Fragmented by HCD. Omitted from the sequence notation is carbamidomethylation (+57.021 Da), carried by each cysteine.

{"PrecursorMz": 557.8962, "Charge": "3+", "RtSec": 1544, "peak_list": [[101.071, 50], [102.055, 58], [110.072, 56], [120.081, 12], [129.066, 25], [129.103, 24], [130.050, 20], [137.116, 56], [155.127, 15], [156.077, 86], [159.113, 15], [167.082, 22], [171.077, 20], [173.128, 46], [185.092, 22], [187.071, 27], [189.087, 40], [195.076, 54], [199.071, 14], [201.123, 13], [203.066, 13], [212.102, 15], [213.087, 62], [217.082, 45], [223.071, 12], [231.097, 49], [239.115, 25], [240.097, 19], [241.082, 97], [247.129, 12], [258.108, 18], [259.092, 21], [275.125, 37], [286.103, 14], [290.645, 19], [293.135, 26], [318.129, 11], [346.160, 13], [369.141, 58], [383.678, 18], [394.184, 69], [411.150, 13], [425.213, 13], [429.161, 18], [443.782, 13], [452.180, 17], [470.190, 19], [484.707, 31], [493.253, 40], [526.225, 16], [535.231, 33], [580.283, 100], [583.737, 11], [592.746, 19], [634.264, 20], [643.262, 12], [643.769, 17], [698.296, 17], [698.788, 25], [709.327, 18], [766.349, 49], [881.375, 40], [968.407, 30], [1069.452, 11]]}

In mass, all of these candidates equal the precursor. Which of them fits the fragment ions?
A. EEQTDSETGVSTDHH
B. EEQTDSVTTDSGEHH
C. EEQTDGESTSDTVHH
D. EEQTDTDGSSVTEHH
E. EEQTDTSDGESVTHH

E, sequence EEQTDTSDGESVTHH.

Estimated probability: 0.99
Peak annotations: y5+ 580.283 | b2-H2O+ 241.082 | y1+ 156.077 | y3+ 394.184 | b3-H2O+ 369.141 | a1+ 102.055 | H immonium 110.072 | Q immonium 101.071 | y7+ 766.349 | a2+ 231.097 | internal VT-CO 173.128 | internal TD 217.082 | internal TS 189.087 | y4+ 493.253 | y8+ 881.375 | y2-H2O+ 275.125 | y10++ 535.231 | y9++ 484.707 | y9+ 968.407 | internal GE 187.071 | y2+ 293.135 | internal TH 239.115 | y13-NH3++ 698.788 | b2+ 259.092 | internal TS-H2O 171.077 | y12-H2O++ 634.264 | internal EQ-H2O 240.097 | b4-H2O+ 470.190 | y11++ 592.746 | y5++ 290.645 | internal EQ 258.108 | y6+ 709.327 | y7++ 383.678 | y12++ isotope 643.769 | y13-H2O++ 698.296 | y10-H2O++ 526.225 | internal TD-H2O 199.071 | internal SVTH 425.213 | y6-H2O++ 346.160 | internal SD 203.066 | internal VT 201.123 | y12++ 643.262 | y4++ 247.129 | internal TDT 318.129 | y10+ 1069.452 | y11-H2O++ 583.737